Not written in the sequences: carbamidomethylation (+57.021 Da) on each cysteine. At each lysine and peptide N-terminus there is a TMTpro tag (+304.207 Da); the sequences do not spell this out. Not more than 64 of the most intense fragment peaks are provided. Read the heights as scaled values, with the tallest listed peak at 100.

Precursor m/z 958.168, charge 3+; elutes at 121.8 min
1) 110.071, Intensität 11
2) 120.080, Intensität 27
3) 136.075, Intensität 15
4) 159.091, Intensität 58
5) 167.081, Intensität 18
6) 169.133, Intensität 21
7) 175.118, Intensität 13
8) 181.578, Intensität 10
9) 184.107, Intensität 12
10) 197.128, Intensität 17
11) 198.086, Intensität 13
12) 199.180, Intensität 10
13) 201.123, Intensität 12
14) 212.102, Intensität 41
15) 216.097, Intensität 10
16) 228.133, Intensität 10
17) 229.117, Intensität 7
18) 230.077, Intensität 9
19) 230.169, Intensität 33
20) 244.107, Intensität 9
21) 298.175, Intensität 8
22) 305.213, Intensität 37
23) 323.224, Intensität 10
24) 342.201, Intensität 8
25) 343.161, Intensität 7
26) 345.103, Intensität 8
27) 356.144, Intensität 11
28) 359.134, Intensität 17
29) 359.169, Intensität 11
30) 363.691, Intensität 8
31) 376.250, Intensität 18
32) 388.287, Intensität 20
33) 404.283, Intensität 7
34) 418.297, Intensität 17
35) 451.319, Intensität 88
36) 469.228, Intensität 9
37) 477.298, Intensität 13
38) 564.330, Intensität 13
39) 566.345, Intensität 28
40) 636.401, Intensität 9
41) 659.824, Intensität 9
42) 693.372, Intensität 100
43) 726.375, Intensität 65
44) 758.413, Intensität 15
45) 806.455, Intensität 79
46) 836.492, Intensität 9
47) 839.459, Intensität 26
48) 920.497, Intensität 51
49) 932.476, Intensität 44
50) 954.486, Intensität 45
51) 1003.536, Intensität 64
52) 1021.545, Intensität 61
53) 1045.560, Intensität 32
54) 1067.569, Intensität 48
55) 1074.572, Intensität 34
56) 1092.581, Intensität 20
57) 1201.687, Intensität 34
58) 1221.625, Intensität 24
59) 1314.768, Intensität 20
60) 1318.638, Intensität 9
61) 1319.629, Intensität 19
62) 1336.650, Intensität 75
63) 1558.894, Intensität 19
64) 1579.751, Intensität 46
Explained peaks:
| m/z | ion |
|---|---|
| 159.091 | imm(W) |
| 198.086 | int. NT-H2O |
| 201.123 | int. LD-CO |
| 216.097 | int. NT |
| 228.133 | int. LN |
| 229.117 | int. LD |
| 244.107 | int. WG |
| 305.213 | whole tag |
| 342.201 | int. ILD |
| 359.134 | int. DWG |
| 363.691 | y3++ |
| 376.250 | b1 |
| 451.319 | y1 |
| 469.228 | y5-NH3++ |
| 477.298 | b2 |
| 564.330 | b3 |
| 566.345 | y2 |
| 693.372 | b4 |
| 726.375 | y3 |
| 806.455 | b5 |
| 839.459 | y4 |
| 920.497 | b6 |
| 954.486 | y5 |
| 1003.536 | b7-H2O |
| 1021.545 | b7 |
| 1067.569 | y6 |
| 1074.572 | b8-H2O |
| 1092.581 | b8 |
| 1221.625 | b9 |
| 1318.638 | b10-H2O |
| 1319.629 | b10-NH3 |
| 1336.650 | b10 |
| 1579.751 | b12 |
Ranking: {"ATSELNTAEDWGLILDICDK": "near certain, 99%"}
Mods: only the fixed ones; Monoisotopic mass: 2871.4821 Da; Bonds covered: 17 of 19; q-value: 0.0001; Protein match: Signal transducing adapter molecule 1 (Stam, P70297); Order taken from the database: W11-G12

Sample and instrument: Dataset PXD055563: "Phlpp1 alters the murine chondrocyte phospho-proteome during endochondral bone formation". The sample was sourced from Mus musculus. Experimental condition: material: chondrocytes; extract: total protein (unenriched); fraction: 11. Enzymatic digestion was performed using trypsin. Instrument: Orbitrap Fusion Lumos.